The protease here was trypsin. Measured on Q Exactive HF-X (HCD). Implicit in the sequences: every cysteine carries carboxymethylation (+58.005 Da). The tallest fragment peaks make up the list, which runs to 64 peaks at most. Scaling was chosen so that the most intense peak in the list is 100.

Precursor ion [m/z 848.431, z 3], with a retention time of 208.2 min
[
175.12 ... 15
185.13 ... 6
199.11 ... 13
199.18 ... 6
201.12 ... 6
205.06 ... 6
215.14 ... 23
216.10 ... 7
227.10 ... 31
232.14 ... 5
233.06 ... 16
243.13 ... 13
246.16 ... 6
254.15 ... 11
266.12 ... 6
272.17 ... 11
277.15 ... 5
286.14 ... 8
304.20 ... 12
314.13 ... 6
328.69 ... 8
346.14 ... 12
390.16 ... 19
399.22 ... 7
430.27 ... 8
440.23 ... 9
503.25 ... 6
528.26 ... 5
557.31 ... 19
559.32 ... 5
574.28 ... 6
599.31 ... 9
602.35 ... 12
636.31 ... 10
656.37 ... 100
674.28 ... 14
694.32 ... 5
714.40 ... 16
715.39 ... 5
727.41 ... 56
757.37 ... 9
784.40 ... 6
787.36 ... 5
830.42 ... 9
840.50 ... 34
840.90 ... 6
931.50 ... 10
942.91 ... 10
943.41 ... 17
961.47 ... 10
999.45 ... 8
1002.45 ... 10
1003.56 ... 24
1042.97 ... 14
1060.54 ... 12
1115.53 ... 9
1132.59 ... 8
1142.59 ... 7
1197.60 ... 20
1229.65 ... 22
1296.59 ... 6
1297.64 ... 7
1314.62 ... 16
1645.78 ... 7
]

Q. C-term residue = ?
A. Arginine (R)

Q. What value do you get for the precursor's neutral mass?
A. From (m/z − 1.00728) × 3 we get 2542.271 Da.

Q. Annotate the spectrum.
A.
175.12,y1 +R
232.14,y2 +G
430.27,y4 +VV
559.32,y5 +E
656.37,y6 +P
328.69,y6^2+
727.41,y7 +A
840.50,y8 +L
1003.56,y9 +Y
1132.59,y10 +E
1229.65,y11 +P
1645.78,y15
243.13,b2 +LE
528.26,b5 +N[Deamidated]GL
1314.62,b12
1296.59,b12-H2O
215.14,a2
185.13,int LA
199.11,int TP
227.10,int EP
277.15,int YL
286.14,int N[Deamidated]GL
390.16,int PEY
399.22,int N[Deamidated]GLI
503.25,int PEYL
574.28,int PEYLA

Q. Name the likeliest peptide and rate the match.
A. LEN[Deamidated]GLIKEPCGTPEYLAPEVVGR
Chance of being right: 95%
Other candidates: none in contention

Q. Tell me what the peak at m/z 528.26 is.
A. That peak, m/z 528.26, is b5: the first 5 residues (LENGL), charge 1+.

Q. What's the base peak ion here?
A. For m/z 656.37, the assignment is y6: the last 6 residues (PEVVGR), charge 1+.

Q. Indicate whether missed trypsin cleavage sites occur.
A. No cut occurred after K7, so the count is 1.